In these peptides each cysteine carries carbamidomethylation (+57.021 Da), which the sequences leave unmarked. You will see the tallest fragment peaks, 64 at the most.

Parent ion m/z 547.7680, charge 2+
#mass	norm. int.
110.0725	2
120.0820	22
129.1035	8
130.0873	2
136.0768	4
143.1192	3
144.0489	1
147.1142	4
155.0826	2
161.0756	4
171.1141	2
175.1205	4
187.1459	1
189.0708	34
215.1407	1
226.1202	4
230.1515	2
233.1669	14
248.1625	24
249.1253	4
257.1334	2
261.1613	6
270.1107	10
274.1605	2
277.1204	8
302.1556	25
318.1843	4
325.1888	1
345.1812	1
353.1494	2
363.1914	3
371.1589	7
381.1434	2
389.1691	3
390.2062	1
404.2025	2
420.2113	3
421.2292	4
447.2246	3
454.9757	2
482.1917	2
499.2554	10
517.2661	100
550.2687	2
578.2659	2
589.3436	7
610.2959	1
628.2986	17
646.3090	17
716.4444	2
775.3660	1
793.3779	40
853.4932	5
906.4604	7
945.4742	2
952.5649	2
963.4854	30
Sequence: MGLFEPGDTK
Confidence in the match: 99%
Modified residues: none
Error: +9.2 ppm
Bonds covered: 9 of 9
From protein: Intestinal-type alkaline phosphatase (ALPI, P09923)
Taxon: Homo sapiens
Measured neutral mass: 1093.521 Da
Interpreted peaks:
517.2661: y5
793.3779: y7
189.0708: b2
963.4854: y9
302.1556: b3
248.1625: y2
120.0820: imm. F
628.2986: y6-H2O
646.3090: y6
233.1669: LF-CO internal
499.2554: y5-H2O
270.1107: PGD internal
129.1035: y1-H2O
277.1204: FE internal
906.4604: y8
371.1589: PGDT internal
261.1613: LF internal
161.0756: a2
147.1142: y1
318.1843: GLF internal
249.1253: FE-CO internal
143.1192: GL-CO internal
420.2113: y4
363.1914: y3
447.2246: GLFE internal
274.1605: a3
230.1515: y2-H2O
155.0826: PG internal
171.1141: GL internal
578.2659: b5
130.0873: y1-NH3
945.4742: y9-H2O
775.3660: y7-H2O
390.2062: LFE internal
345.1812: y3-H2O

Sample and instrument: This one is from Homo sapiens. Note that fragmentation was by HCD.